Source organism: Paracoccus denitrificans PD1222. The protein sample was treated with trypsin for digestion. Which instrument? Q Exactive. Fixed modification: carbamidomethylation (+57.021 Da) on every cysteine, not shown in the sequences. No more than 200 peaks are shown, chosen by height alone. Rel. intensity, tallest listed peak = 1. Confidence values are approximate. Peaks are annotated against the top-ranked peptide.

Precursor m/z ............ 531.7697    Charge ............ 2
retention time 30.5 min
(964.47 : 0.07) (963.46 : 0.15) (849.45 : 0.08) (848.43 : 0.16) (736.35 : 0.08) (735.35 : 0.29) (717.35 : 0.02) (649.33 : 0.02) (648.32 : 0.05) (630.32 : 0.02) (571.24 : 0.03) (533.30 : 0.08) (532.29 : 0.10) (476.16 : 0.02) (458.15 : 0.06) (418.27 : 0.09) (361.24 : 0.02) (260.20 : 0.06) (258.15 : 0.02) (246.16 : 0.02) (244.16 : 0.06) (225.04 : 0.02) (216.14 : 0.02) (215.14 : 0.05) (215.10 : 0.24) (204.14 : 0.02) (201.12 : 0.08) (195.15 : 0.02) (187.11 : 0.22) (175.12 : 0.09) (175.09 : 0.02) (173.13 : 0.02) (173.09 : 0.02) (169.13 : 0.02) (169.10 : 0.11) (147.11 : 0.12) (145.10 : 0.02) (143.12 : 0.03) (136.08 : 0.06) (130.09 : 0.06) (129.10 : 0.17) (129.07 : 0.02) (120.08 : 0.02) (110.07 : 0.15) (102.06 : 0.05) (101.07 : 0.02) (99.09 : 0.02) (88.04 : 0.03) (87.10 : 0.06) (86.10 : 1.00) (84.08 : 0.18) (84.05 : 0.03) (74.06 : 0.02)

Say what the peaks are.
147.11 is y1 +K, 260.20 is y2 +I, 361.24 is y3 +T, 418.27 is y4 +G, 648.32 is y6 +DD, 735.35 is y7 +S, 848.43 is y8 +I, 963.46 is y9 +D, 215.10 is b2 +VD, 129.10 is y1-H2O, 130.09 is y1-NH3, 258.15 is y5-H2O(2+), 187.11 is a2, 173.13 is int(IS-CO), 201.12 is int(IS), 215.14 is int(TI), 74.06 is imm(T), 84.08 is imm(K-NH3), 86.10 is imm(L/I), 88.04 is imm(D), 87.10 is imm(L/I) M+1, 216.14 is int(TI) M+1, 649.33 is y6 M+1, 736.35 is y7 M+1, 964.47 is y9 M+1

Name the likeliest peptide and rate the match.
  VDISDDGTIK (99%)

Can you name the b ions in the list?
b2.

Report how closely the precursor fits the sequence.
+0.7 ppm, based on a calculated m/z of 531.7693.

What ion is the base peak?
That peak, m/z 86.10, is imm(L/I): the immonium ion of leucine or isoleucine.

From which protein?
Polyribonucleotide nucleotidyltransferase (pnp, A1B5P9), residues 591 to 600.